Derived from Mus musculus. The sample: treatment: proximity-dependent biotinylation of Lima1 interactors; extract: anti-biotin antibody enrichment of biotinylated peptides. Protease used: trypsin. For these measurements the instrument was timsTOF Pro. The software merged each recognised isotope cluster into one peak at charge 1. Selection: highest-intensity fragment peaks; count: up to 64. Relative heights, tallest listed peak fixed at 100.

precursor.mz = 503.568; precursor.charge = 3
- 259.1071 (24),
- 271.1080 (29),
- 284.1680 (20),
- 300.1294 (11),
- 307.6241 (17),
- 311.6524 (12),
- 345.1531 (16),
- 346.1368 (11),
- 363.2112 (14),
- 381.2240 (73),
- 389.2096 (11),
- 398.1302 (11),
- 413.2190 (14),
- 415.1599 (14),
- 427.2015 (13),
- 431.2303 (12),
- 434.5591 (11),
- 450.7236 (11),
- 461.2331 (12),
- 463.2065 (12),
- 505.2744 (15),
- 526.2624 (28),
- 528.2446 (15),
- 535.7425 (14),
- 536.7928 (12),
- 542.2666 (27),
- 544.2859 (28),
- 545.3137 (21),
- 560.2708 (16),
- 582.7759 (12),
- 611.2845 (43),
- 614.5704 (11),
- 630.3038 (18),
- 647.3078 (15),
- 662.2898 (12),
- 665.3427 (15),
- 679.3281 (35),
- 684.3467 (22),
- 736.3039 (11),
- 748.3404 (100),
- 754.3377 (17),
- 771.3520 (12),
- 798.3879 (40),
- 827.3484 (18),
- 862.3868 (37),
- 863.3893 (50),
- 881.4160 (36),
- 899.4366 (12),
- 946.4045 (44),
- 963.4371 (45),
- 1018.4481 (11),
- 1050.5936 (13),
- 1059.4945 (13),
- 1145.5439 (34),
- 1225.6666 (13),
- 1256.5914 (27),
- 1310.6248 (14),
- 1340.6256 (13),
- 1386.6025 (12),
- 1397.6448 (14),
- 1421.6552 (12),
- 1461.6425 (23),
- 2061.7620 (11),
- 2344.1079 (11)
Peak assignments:
284.1680 → y2 +HK
381.2240 → y3 +P
544.2859 → y4 +Y
748.3404 → y6 +GM[Oxidation]
862.3868 → y7 +N
963.4371 → y8 +T
1310.6248 → y11 +FSL
1421.6552 → y12 +Q[Ammonia-loss]
346.1368 → b3 +SQ[Ammonia-loss]F
647.3078 → b6 +SLT
363.2112 → y3-H2O
684.3467 → y6-CH4SO
798.3879 → y7-CH4SO
899.4366 → y8-CH4SO
946.4045 → y8-NH3
1059.4945 → y9-NH3
1145.5439 → y10-H2O
415.1599 → b4-H2O
528.2446 → b5-H2O
Candidate sequences:
- SQ[Ammonia-loss]FSLTNGM[Oxidation]YPHK | more likely than not
Precursor neutral mass: 1507.682 Da